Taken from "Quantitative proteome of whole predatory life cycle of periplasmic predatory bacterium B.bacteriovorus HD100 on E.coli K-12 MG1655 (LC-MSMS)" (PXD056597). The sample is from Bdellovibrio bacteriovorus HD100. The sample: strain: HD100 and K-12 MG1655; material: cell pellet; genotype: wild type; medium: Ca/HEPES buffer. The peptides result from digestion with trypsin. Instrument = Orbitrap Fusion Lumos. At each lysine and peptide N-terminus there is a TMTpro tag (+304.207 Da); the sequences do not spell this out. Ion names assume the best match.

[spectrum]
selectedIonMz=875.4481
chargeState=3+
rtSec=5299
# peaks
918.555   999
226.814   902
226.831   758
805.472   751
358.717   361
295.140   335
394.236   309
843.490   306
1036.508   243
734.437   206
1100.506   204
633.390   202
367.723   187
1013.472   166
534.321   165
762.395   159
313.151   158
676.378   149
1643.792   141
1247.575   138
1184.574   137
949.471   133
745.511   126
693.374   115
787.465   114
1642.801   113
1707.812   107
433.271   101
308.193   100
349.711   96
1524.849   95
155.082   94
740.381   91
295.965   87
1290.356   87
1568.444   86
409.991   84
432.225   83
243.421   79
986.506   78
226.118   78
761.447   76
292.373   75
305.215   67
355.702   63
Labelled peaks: 226.118 -> PGA internal, 305.215 -> cleaved tag, 313.151 -> PGAS internal, 433.271 -> b1, 534.321 -> b2, 633.390 -> b3, 676.378 -> y6-CH4SO, 734.437 -> b4, 740.381 -> y6, 787.465 -> b5-H2O, 805.472 -> b5, 918.555 -> b6, 949.471 -> y9-CH4SO, 1013.472 -> y9, 1036.508 -> y10-CH4SO, 1100.506 -> y10, 1247.575 -> y11, 1524.849 -> b12
Top candidate: QTVTALPGASFFSSADSFAM(ox)IR (very likely, 90%)
Modified residues: oxidation on M20 | Chemical formula: C111[13C]7H183N27[15N]2O36S | Calculated mass: 2623.3277 Da | Precursor error: -2.0 ppm | Matched intensity: 44% | Cleavages seen: 10 of 21 | Source protein: 3-oxoacid CoA-transferase subunit B (Bd2097, Q6MLB7) | Taxon: Bdellovibrio bacteriovorus